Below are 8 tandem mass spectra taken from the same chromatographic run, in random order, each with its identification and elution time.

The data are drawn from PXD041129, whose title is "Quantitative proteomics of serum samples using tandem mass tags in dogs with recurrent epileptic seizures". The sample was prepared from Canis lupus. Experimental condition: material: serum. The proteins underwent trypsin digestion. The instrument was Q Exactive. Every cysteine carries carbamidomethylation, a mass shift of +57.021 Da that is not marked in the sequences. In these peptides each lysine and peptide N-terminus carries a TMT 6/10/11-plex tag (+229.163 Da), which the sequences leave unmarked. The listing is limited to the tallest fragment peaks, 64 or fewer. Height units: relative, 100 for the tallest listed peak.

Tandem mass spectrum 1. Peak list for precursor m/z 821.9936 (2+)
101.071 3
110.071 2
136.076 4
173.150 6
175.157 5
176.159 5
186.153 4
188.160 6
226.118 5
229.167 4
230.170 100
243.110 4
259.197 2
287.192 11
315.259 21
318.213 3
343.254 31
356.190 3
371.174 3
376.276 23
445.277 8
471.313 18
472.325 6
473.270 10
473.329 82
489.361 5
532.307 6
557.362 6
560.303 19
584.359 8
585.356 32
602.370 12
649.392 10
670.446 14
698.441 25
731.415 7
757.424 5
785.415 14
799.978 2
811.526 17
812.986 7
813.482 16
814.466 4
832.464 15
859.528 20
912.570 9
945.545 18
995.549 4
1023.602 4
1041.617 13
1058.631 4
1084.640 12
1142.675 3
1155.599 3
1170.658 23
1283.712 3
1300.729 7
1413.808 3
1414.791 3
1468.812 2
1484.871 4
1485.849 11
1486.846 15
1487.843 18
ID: IQNILTEEPK
Confidence: secure, 99%
Also possible: nothing close
Fragment ions: 101.07 Imm-Q | 230.17 intact tag | 243.11 internal QN | 315.26 a1 | 343.25 b1 | 356.19 internal QNI | 376.28 y1 | 471.31 b2 | 473.33 y2 | 557.36 a3 | 584.36 y3-H2O | 585.36 b3 | 602.37 y3 | 670.45 a4 | 698.44 b4 | 731.42 y4 | 811.53 b5 | 812.99 precursor-H2O++ | 813.48 precursor-NH3++ | 832.46 y5 | 912.57 b6 | 945.55 y6 | 1023.60 b7-H2O | 1041.62 b7 | 1058.63 y7 | 1170.66 b8 | 1283.71 y9-NH3 | 1300.73 y9
Likely co-fragmented peptide: GWSPQPICIK (2+, m/z 822.47): 473.27 b2 | 489.36 y2 | 560.30 b3 | 649.39 y3 | 785.42 b5 | 859.53 y5 | 995.55 b7 | 1084.64 y7
RT (min): 75.7

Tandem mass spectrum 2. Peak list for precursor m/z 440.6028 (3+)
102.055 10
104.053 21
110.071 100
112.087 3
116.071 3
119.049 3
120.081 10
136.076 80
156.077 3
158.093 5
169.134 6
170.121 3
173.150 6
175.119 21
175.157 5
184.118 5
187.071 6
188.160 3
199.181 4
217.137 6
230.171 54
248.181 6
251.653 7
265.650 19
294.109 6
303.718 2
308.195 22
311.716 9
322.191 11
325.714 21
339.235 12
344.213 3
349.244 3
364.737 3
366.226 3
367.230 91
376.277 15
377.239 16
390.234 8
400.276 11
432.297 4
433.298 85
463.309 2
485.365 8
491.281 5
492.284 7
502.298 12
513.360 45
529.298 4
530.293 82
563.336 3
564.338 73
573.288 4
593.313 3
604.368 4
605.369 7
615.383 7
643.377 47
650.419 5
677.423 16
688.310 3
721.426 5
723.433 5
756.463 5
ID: HYLIMGK
Confidence: secure, 99%
Also possible: nothing close
Fragment ions: 104.05 Imm-M | 110.07 Imm-H | 136.08 Imm-Y | 184.12 b1++ | 230.17 intact tag | 265.65 b2++ | 322.19 b3++ | 339.24 a1 | 367.23 b1 | 376.28 y1 | 433.30 y2 | 502.30 a2 | 530.29 b2 | 564.34 y3 | 615.38 a3 | 643.38 b3 | 677.42 y4 | 756.46 b4
RT (min): 59.9

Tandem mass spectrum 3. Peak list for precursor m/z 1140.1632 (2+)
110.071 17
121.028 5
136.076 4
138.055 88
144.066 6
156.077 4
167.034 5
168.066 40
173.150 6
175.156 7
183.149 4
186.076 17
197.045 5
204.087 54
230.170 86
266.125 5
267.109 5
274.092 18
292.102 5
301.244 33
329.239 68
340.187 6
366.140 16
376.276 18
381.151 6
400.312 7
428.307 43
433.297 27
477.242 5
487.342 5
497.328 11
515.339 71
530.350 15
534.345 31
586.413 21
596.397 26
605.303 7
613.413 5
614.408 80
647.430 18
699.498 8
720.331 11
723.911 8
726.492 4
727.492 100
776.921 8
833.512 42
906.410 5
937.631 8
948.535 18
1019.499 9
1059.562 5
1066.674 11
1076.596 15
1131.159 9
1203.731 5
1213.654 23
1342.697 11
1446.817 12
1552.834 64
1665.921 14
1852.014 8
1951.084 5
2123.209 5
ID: VVSVLPIEHQDWLTGK
Confidence: secure, 99%
Also possible: nothing close
Fragment ions: 110.07 Imm-H | 230.17 intact tag | 266.13 internal HQ | 267.11 internal EH | 301.24 a1 | 329.24 b1 | 340.19 internal PIE | 376.28 y1 | 381.15 internal HQD | 400.31 a2 | 428.31 b2 | 433.30 y2 | 487.34 a3 | 497.33 b3-H2O | 515.34 b3 | 534.35 y3 | 586.41 a4 | 596.40 b4-H2O | 605.30 internal PIEHQ | 614.41 b4 | 647.43 y4 | 699.50 a5 | 720.33 internal PIEHQD | 723.91 b11++ | 727.49 b5 | 776.92 y11++ | 833.51 y5 | 937.63 b7 | 948.54 y6 | 1059.56 y7-NH3 | 1066.67 b8 | 1076.60 y7 | 1131.16 precursor-H2O++ | 1203.73 b9 | 1213.65 y8 | 1342.70 y9 | 1446.82 b11 | 1552.83 y11 | 1665.92 y12 | 1852.01 y14 | 1951.08 y15
RT (min): 85.8

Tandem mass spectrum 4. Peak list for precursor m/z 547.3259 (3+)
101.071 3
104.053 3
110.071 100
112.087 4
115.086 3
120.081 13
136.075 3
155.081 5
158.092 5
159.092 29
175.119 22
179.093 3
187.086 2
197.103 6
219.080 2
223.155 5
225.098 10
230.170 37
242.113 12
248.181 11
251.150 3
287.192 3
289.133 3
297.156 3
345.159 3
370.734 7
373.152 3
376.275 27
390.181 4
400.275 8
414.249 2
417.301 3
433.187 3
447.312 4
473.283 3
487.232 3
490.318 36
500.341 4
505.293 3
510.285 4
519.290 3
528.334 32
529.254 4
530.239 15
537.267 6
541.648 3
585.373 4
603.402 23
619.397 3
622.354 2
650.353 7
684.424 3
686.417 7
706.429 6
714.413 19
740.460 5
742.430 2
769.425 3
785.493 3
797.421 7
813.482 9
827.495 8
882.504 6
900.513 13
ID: GLQWVSHINK
Confidence: secure, 99%
Also possible: nothing close
Fragment ions: 101.07 Imm-Q | 110.07 Imm-H | 159.09 Imm-W | 197.10 internal SH-CO | 223.16 internal HI-CO | 225.10 internal SH | 230.17 intact tag | 251.15 internal HI | 287.19 b1 | 370.73 y4++ | 376.28 y1 | 400.28 b2 | 414.25 y5++ | 490.32 y2 | 500.34 a3 | 510.29 b7-H2O++ | 519.29 b7++ | 528.33 b3 | 541.65 precursor-NH3+++ | 603.40 y3 | 686.42 a4 | 714.41 b4 | 740.46 y4 | 813.48 b5 | 827.50 y5 | 882.50 b6-H2O | 900.51 b6
RT (min): 67.2

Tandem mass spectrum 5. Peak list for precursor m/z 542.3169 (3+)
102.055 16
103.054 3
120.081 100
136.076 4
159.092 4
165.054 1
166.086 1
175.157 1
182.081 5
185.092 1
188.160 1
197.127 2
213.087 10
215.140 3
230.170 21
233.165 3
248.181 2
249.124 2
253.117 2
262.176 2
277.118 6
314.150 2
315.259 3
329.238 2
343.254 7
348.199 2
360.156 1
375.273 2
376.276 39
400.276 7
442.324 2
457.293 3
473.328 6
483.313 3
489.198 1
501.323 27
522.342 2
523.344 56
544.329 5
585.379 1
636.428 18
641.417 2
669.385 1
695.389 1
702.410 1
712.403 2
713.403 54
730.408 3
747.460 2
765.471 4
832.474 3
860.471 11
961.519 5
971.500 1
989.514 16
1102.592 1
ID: LGTPDFELFK
Confidence: secure, 99%
Also possible: nothing close
Fragment ions: 102.06 Imm-E | 120.08 Imm-F | 185.09 internal PD-CO | 213.09 internal PD | 230.17 intact tag | 249.12 internal FE-CO | 262.18 y2++ | 277.12 internal FE | 315.26 a1 | 343.25 b1 | 360.16 internal PDF | 376.28 y1 | 400.28 b2 | 473.33 a3 | 483.31 b3-H2O | 489.20 internal PDFE | 501.32 b3 | 523.34 y2 | 636.43 y3 | 695.39 b5-H2O | 713.40 b5 | 747.46 y4-H2O | 765.47 y4 | 832.47 a6 | 860.47 b6 | 961.52 a7 | 971.50 b7-H2O | 989.51 b7 | 1102.59 b8
RT (min): 91.5

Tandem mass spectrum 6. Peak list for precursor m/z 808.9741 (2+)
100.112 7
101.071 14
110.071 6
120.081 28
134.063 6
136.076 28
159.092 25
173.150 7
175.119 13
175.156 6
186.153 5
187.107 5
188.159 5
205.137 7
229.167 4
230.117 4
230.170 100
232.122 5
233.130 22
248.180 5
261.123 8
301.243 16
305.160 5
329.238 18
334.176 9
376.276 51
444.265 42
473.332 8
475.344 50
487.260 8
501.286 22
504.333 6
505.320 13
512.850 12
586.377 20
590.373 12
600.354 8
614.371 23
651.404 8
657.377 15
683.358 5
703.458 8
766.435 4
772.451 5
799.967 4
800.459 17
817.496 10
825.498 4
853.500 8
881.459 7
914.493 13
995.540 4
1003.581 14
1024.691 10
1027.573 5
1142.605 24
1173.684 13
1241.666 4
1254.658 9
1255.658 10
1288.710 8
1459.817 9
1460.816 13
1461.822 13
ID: VDGIWNLDVK
Confidence: secure, 99%
Also possible: nothing close
Fragment ions: 159.09 Imm-W | 230.17 intact tag | 301.24 a1 | 329.24 b1 | 376.28 y1 | 444.27 b2 | 475.34 y2 | 501.29 b3 | 586.38 a4 | 590.37 y3 | 614.37 b4 | 703.46 y4 | 799.97 precursor-H2O++ | 817.50 y5 | 914.49 b6 | 1003.58 y6 | 1027.57 b7 | 1142.61 b8 | 1173.68 y8 | 1241.67 b9 | 1288.71 y9
RT (min): 88.0

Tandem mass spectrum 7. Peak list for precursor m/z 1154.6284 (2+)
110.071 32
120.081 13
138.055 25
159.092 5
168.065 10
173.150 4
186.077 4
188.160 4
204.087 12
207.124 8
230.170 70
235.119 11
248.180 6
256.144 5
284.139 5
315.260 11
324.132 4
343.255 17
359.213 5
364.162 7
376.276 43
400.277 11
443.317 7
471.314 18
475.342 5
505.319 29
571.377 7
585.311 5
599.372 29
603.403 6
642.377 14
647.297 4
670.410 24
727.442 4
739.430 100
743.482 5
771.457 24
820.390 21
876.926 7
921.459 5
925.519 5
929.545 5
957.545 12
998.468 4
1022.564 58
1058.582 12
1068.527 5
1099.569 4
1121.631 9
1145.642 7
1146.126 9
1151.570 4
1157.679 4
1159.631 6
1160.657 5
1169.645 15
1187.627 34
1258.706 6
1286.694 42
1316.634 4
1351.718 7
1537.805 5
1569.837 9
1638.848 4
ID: LGAQATWTEVPWPHEK
Confidence: secure, 99%
Also possible: nothing close
Fragment ions: 110.07 Imm-H | 159.09 Imm-W | 207.12 internal PH-CO | 230.17 intact tag | 235.12 internal PH | 256.14 internal PW-CO | 284.14 internal PW | 315.26 a1 | 343.26 b1 | 364.16 internal PHE | 376.28 y1 | 400.28 b2 | 443.32 a3 | 471.31 b3 | 505.32 y2 | 571.38 a4 | 599.37 b4 | 642.38 y3 | 647.30 internal PWPHE | 670.41 b5 | 739.43 y4 | 771.46 b6 | 925.52 y5 | 929.55 a7 | 957.55 b7 | 1022.56 y6 | 1058.58 b8 | 1121.63 y7 | 1146.13 precursor-NH3++ | 1159.63 a9 | 1187.63 b9 | 1258.71 a10 | 1286.69 b10 | 1351.72 y9 | 1537.81 y10 | 1569.84 b12 | 1638.85 y11
RT (min): 79.4

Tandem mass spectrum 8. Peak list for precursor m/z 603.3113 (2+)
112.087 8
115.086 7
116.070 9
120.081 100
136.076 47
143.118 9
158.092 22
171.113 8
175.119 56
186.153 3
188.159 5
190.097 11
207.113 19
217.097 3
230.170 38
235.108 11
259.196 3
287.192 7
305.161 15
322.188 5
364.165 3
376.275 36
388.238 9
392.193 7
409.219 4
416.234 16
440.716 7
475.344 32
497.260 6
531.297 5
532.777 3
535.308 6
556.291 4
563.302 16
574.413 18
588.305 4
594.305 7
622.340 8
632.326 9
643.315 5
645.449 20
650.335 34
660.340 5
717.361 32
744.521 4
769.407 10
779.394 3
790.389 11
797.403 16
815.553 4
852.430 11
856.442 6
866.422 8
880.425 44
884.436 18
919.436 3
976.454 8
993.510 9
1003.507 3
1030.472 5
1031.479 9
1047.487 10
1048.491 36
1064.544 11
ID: GEFSFSFR
Confidence: secure, 99%
Also possible: nothing close
Fragment ions: 112.09 Imm-R-NH3 | 120.08 Imm-F | 158.09 y1-NH3 | 175.12 y1 | 207.11 internal FS-CO | 217.10 internal FS-H2O | 230.17 intact tag | 235.11 internal FS | 259.20 a1 | 287.19 b1 | 305.16 y2-NH3 | 322.19 y2 | 388.24 a2 | 392.19 y3-NH3 | 409.22 y3 | 416.23 b2 | 535.31 a3 | 556.29 y4 | 563.30 b3 | 594.31 precursor-H2O++ | 622.34 a4 | 632.33 b4-H2O | 643.32 y5 | 650.34 b4 | 769.41 a5 | 779.39 b5-H2O | 790.39 y6 | 797.40 b5 | 856.44 a6 | 866.42 b6-H2O | 884.44 b6 | 919.44 y7
RT (min): 78.2